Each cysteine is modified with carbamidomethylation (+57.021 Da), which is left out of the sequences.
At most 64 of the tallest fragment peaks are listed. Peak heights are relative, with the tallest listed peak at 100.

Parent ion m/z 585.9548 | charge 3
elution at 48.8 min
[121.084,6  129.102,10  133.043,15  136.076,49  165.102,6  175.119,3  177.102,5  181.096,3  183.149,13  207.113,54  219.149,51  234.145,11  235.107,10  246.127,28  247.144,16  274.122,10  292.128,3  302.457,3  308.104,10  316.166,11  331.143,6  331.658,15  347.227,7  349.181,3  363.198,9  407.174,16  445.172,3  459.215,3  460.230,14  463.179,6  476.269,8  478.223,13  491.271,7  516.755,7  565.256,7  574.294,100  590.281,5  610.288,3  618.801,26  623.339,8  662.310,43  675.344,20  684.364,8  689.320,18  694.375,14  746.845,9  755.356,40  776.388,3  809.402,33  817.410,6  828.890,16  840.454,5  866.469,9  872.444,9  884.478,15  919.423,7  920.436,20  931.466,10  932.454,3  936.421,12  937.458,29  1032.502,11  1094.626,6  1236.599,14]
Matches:
- VFCIGFTNKDPQSSR (prob. 0.99)
Molecular formula: C76H118N22O24S | Theoretical neutral mass: 1754.8410 Da | Precursor mass error: +0.9 ppm | Matched intensity: 42% | Protein match: Small ribosomal subunit protein eS1 (100115751, A0A7M7LJ09) | Location: 140-154 | Protein's organism: Nasonia vitripennis | Measured neutral mass: 1754.843 Da | Order not fixed by the main ion series: P11-Q12
Peak assignments: y5 (574.294) | a2 (219.149) | y13++ (755.356) | y11++ (618.801) | y12++ (675.344) | y6 (689.320) | y14++ (828.890) | b2 (247.144) | b3 (407.174) | imm(C(cam)) (133.043) | y11 (1236.599) | y9 (1032.502) | y8 (931.466) | y13-NH3++ (746.845) | y9++ (516.755) | y7 (817.410) | internal-CIG (331.143) | y10++ (590.281) | y3 (349.181) | y1 (175.119) | y11-NH3++ (610.288)
Likely co-fragmented peptide: AYQDAFEISK (2+, m/z 586.28): y2 (234.145) | b2 (235.107) | y3 (347.227) | y4 (476.269) | y5 (623.339) | y6 (694.375) | y7 (809.402) | y8 (937.458)

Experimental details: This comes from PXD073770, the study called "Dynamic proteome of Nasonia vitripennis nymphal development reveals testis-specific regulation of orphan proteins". Sample origin: Nasonia vitripennis. Digestion was done with trypsin. Instrument | Q Exactive HF.